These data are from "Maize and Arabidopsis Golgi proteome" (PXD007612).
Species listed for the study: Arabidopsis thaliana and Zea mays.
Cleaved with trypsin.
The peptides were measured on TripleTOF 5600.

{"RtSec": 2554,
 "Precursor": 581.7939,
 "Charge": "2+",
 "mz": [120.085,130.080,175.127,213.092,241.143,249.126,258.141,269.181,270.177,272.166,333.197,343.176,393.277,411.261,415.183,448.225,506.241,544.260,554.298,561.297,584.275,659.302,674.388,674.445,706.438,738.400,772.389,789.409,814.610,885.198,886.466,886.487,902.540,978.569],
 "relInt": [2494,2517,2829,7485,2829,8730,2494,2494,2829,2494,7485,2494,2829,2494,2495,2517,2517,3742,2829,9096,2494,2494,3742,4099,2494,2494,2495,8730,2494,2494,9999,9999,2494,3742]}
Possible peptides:
  EFPDLLDSAR | 99%
Chemical formula: C51H79N13O18
Calculated mass: 1161.5666 Da
Error: +5.7 ppm
Intensity explained: 49%
Bond coverage: 6 of 9
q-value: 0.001
Measured neutral mass: 1161.573 Da
Ion assignments:
333.197: y3
448.225: y4
561.297: y5
674.388: y6
789.409: y7
886.466: y8
544.260: y5-NH3
772.389: y7-NH3
584.275: b5-H2O
249.126: a2
213.092: int. PD